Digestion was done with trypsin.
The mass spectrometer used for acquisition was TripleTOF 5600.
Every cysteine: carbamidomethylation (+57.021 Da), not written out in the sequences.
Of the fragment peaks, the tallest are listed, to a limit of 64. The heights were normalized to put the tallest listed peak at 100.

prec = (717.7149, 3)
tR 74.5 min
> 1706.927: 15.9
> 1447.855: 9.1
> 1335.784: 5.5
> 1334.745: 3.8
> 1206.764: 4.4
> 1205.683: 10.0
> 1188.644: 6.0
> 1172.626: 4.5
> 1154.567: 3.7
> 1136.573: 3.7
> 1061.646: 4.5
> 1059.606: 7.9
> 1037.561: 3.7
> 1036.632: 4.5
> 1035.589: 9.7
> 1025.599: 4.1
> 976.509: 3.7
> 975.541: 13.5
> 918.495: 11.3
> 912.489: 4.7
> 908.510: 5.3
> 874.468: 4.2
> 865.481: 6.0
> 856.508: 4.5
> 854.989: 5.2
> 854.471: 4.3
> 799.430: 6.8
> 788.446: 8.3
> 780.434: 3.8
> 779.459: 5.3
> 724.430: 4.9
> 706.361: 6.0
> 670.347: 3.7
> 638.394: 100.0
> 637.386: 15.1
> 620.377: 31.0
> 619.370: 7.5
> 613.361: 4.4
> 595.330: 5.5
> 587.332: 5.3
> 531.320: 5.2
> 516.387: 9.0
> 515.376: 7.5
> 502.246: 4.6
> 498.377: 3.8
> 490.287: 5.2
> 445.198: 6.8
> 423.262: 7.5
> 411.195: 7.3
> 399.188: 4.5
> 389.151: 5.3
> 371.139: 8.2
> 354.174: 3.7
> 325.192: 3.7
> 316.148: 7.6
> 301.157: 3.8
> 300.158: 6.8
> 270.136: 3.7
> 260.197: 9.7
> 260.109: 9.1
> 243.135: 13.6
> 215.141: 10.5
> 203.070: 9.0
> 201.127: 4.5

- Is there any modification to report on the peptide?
  None.

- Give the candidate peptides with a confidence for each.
  * SDLEMQIEGLKEELIYLK - 99%

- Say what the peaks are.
  - y2, 260.197
- y3, 423.262
- y8, 1035.589
- y11, 1334.745
- y12, 1447.855
- y12++, 724.430
- y13++, 788.446
- y14, 1706.927
- y15++, 918.495
- b2, 203.070
- b3, 316.148
- b4, 445.198
- y13-H2O++, 779.459
- int. EMQ-H2O, 371.139
- int. EMQ, 389.151

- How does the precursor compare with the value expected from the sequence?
  By calculation the m/z is 717.7133, which means an error of +2.2 ppm.

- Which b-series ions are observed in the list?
  b2, b3 and b4.

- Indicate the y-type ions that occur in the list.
  y2, y3, y8, y11, y12, y13, y14 and y15.